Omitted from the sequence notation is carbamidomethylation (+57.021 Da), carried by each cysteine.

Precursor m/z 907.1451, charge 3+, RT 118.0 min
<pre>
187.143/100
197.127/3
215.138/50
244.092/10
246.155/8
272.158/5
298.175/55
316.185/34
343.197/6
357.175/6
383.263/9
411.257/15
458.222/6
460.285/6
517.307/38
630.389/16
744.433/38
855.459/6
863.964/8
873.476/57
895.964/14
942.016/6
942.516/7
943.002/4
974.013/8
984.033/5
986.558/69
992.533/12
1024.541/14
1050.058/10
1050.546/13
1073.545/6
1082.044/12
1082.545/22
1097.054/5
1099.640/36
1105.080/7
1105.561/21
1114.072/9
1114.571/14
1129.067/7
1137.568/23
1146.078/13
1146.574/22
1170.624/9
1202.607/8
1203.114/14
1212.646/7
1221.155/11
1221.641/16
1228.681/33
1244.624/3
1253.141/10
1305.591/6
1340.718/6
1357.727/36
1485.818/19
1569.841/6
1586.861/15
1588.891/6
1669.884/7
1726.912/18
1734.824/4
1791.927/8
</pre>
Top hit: TLTIQDTGVGM(ox)TKEEIIENLGTIAR
Assignment confidence: 0.99
Modified residues: oxidation on M11
Formula: C115H199N31O42S
Monoisotopic mass: 2718.4110 Da
Intensity explained: 84%
Cleavages seen: 19 of 24
Source protein: TRAP1 (MEDL_12079, A0A8S3QNR0)
Location: 173-197
Taxon: Mytilus edulis
Order not fixed by the main ion series: T1-L2, G8-V9, G10-M11, T22-I23, A24-R25
Peaks accounted for:
m/z 187.143: a2
m/z 197.127: b2-H2O
m/z 215.138: b2
m/z 244.092: internal QD
m/z 246.155: y2
m/z 272.158: internal LGT
m/z 298.175: b3-H2O
m/z 316.185: b3
m/z 343.197: internal TIQ
m/z 357.175: internal IQD
m/z 411.257: b4-H2O
m/z 458.222: internal TIQD
m/z 460.285: y4
m/z 517.307: y5
m/z 630.389: y6
m/z 744.433: y7
m/z 855.459: y8-H2O
m/z 863.964: y16-CH4SO^2
m/z 873.476: y8
m/z 895.964: y16^2
m/z 942.016: y18-CH4SO^2
m/z 942.516: y18-CH4SO^2 isotope
m/z 974.013: y18^2
m/z 986.558: y9
m/z 992.533: y19-CH4SO^2
m/z 1024.541: y19^2
m/z 1082.044: y20^2
m/z 1082.545: y20^2 isotope
m/z 1099.640: y10
m/z 1114.072: y21-CH4SO^2
m/z 1114.571: y21-CH4SO^2 isotope
m/z 1137.568: y21-NH3^2
m/z 1146.078: y21^2
m/z 1146.574: y21^2 isotope
m/z 1170.624: y22-CH4SO^2
m/z 1202.607: y22^2
m/z 1203.114: y22^2 isotope
m/z 1228.681: y11
m/z 1244.624: y23-NH3^2
m/z 1253.141: y23^2
m/z 1357.727: y12
m/z 1485.818: y13
m/z 1569.841: y14-NH3
m/z 1586.861: y14

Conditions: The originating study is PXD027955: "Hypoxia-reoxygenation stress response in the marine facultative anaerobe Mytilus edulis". The biological source of the sample is Mytilus edulis. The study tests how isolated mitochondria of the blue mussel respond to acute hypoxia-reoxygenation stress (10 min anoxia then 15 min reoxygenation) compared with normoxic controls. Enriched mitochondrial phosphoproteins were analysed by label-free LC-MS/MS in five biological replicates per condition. Sample details: material: digestive gland mitochondria; extract: phosphoprotein enrichment; treatment: normoxic control. Proteolytic enzyme: trypsin. Which instrument? Q Exactive.